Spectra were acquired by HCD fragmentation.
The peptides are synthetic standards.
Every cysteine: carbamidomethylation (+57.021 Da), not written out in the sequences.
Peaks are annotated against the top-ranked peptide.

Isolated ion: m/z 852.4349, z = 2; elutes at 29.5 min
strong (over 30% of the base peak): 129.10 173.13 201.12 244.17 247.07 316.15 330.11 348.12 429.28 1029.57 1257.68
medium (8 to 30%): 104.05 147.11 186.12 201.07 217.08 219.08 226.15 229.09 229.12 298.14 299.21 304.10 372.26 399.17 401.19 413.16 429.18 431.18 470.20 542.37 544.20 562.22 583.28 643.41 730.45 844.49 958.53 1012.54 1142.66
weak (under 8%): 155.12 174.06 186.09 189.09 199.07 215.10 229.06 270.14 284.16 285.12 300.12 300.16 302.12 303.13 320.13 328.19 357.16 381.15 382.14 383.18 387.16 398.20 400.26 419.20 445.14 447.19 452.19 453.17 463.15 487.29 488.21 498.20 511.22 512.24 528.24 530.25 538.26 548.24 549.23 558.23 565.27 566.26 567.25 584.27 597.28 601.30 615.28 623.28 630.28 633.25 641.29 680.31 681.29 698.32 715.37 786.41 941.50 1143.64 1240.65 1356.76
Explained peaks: y1 +K 147.11, y2 +P 244.17, y3 +K 372.26, y4 +G 429.28, y5 +L 542.37, y6 +T 643.41, y7 +S 730.45, y8 +N 844.49, y9 +N 958.53, y10 +A 1029.57, y11 +I 1142.66, y12 +D 1257.68, y13 +V 1356.76, b2 +MD 247.07, b3 +T 348.12, b4 +V 447.19, b5 +D 562.22, y1-H2O 129.10, y2-H2O 226.15, y9-NH3 941.50, y10-NH3 1012.54, y12-NH3 1240.65, b2-H2O 229.06, b3-H2O 330.11, b4-H2O 429.18, b5-H2O 544.20, a2 219.08, a3 320.13, int(TV-CO) 173.13, int(AN) 186.09, int(GK) 186.12, int(ST) 189.09, int(DT-H2O) 199.07, int(TV) 201.12, int(VD) 215.10, int(DT) 217.08, int(NN) 229.09, int(DI) 229.12, int(NST-H2O) 285.12, int(DTV-H2O) 298.14, int(LGK) 299.21, int(DIA) 300.16, int(NST) 303.13, int(DTV) 316.15, int(VDI) 328.19, int(ANNS) 387.16, int(TLGK) 400.26, int(DTVD) 431.18, imm. M 104.05
Assignment: MDTVDIANNSTLGKPK
Conf.: near certain
Formula: C71H122N20O26S
Monoisotopic mass: 1702.8560 Da
Precursor error: -0.4 ppm
Share of listed intensity explained: 78%
Cleavages seen: 14 of 15
Stretches of unproven order: M1-D2